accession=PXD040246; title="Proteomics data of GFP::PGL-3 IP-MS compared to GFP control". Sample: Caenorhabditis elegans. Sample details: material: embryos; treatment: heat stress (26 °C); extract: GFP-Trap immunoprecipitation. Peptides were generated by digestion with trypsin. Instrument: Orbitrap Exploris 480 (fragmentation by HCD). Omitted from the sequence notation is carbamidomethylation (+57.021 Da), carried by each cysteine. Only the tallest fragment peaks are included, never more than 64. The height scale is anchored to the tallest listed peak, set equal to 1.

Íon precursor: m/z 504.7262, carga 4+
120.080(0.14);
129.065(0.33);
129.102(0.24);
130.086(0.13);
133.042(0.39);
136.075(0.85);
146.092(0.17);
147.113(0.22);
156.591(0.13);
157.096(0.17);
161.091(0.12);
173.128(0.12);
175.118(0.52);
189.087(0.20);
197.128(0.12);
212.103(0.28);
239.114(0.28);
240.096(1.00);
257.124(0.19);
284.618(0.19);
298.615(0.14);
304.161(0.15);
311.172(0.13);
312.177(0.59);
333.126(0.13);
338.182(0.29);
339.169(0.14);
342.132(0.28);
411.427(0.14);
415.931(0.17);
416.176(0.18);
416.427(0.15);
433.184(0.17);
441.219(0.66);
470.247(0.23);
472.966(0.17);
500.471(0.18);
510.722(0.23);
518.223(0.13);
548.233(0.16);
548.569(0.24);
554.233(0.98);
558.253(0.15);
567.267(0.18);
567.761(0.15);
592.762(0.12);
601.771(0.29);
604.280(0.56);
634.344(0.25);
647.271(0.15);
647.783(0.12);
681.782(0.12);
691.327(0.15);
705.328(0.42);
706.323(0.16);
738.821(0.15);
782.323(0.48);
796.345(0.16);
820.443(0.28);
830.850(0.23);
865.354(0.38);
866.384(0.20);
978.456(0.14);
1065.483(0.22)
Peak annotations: 175.118 is y(1) +R | 312.177 is y(2) +H | 156.591 is y(2)^2 | 441.219 is y(3) +E | 604.280 is y(4) +Y | 705.328 is y(5) +T | 865.354 is y(6) +C | 433.184 is y(6)^2 | 978.456 is y(7) +L | 1065.483 is y(8) +S | 601.771 is y(9)^2 +H | 681.782 is y(10)^2 +C | 782.323 is y(12)^2 +SN | 830.850 is y(13)^2 +P | 554.233 is y(13)^3 | 415.931 is y(13)^4 | 257.124 is b(2) +QQ | 592.762 is y(9)-H2O^2 | 239.114 is b(2)-H2O | 240.096 is b(2)-NH3 | 338.182 is b(3)-H2O | 339.169 is b(3)-NH3 | 796.345 is b(7)-H2O | 510.722 is b(9)-H2O^2 | 567.267 is b(10)-H2O^2 | 567.761 is b(10)-NH3^2 | 647.271 is b(11)-H2O^2 | 500.471 is precursor-NH3^4 | 197.128 is internal-VP | 133.042 is imm. C(cam) | 136.075 is imm. Y
Interpretation: QQVPSNCHSLCTYEHR
ID confidence: 0.99
Mass error: +0.9 ppm
Matched intensity: 64%
Bond coverage: 13 of 15
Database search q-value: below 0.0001
From protein: Domain of unknown function DB domain-containing protein (CELE_Y65B4BM.3, H1ZUX7)
Position in protein: 167-182